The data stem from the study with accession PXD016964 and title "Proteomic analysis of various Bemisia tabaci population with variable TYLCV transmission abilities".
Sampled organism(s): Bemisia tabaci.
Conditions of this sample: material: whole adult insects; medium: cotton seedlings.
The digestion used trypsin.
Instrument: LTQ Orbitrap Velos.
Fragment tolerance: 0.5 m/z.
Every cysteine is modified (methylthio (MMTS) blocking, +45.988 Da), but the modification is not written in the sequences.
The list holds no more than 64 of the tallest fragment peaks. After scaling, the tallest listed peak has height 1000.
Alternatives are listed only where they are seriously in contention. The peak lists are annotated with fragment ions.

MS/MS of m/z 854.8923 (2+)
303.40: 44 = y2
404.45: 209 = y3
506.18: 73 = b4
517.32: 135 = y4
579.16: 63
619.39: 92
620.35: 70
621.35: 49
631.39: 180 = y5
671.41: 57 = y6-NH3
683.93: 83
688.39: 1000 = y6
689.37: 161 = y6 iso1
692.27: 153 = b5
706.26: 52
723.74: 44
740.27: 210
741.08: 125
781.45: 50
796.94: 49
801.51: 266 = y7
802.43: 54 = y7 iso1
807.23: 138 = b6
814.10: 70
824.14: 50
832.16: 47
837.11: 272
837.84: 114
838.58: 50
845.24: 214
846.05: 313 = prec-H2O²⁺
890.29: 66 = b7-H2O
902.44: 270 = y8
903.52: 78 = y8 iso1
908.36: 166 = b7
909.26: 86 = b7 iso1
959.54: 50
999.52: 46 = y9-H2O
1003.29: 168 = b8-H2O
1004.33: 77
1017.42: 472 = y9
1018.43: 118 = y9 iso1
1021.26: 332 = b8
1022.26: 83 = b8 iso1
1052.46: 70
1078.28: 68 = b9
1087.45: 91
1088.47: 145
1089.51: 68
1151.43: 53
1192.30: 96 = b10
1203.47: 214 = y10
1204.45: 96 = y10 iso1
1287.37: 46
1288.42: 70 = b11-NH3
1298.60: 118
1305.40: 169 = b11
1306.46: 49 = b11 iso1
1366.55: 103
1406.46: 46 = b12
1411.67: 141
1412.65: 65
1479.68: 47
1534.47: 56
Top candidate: ICDQWDTLGNLTQR
Reliability: 99%
Modifications: only the fixed ones
Chemical formula: C71H113N21O24S2
Share of listed intensity explained: 66%
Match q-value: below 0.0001
Species: Bemisia tabaci
Measured neutral mass: 1707.770 Da
Order not fixed by the main ion series: I1-Q4, Q13-R14